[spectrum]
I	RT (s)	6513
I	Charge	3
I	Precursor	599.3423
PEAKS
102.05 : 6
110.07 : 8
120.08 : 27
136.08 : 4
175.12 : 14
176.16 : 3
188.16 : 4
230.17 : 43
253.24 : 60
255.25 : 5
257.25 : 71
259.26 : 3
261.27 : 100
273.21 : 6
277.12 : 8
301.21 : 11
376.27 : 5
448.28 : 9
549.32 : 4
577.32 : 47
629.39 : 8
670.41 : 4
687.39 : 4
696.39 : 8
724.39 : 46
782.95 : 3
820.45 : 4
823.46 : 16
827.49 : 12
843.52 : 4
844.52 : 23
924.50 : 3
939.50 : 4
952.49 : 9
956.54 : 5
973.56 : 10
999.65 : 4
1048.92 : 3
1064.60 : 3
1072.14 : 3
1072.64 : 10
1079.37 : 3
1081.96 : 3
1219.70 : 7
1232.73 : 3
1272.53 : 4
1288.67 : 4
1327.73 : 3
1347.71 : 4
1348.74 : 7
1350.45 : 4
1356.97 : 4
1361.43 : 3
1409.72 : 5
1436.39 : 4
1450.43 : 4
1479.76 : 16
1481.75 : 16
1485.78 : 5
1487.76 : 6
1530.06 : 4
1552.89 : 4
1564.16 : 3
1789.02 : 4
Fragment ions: 102.05 Imm-E, 120.08 Imm-F, 175.12 y1, 230.17 cleaved tag, 273.21 a1, 301.21 b1, 448.28 b2, 549.32 a3, 577.32 b3, 629.39 y3-NH3, 670.41 int PTNK(tmt), 696.39 a4, 724.39 b4, 823.46 b5, 827.49 y5-NH3, 844.52 y5, 924.50 a6, 952.49 b6, 956.54 y6-NH3, 973.56 y6, 1072.64 y7, 1219.70 y8, 1348.74 y9
First choice: (tmt)-AFEFVEPTNK(tmt)R - 99%
Modifications: a TMT 6/10/11-plex tag on the N-terminus and a TMT 6/10/11-plex tag on K10
Elemental formula: C77[13C]8H132N18[15N]2O22
Calculated mass: 1795.0034 Da
Matched intensity: 45%
Bond coverage: 7 of 10
Observed mass: 1795.005 Da

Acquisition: Sample source (organism): Mytilus galloprovincialis. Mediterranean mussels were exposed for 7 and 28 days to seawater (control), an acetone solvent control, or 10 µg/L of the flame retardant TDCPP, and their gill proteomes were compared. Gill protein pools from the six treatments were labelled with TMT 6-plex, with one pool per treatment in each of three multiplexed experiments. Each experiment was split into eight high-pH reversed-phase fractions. Conditions of this sample: run type: fraction series; material: gills; mixed conditions: control, solvent control (acetone) and TDCPP 10 µg/L at 7 and 28 days; extract: high pH reversed-phase peptide fraction; fraction: fraction 6. Proteins were subjected to digestion with trypsin. Instrument used: LTQ Orbitrap Elite.